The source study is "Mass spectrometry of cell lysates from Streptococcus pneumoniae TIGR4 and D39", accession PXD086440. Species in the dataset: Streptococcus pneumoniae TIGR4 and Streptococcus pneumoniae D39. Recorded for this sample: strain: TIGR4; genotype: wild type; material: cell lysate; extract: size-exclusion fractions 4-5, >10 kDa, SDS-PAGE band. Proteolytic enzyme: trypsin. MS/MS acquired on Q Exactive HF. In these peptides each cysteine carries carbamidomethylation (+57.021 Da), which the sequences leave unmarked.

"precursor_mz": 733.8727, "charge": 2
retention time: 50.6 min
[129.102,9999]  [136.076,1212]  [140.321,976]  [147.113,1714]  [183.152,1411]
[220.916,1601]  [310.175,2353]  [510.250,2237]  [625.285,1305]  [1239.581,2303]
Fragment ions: y1 = 147.113, y2 = 310.175, y4 = 510.250, y5 = 625.285, y11 = 1239.581, y1-18 = 129.102, imm. Y = 136.076
Best candidate: KVAEAELTDEAYK (strong)
Modifications: none
Molecular formula: C64H103N15O24
Calculated monoisotopic mass: 1465.7300 Da
Precursor mass error: +0.6 ppm
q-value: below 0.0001
Organism: Streptococcus pneumoniae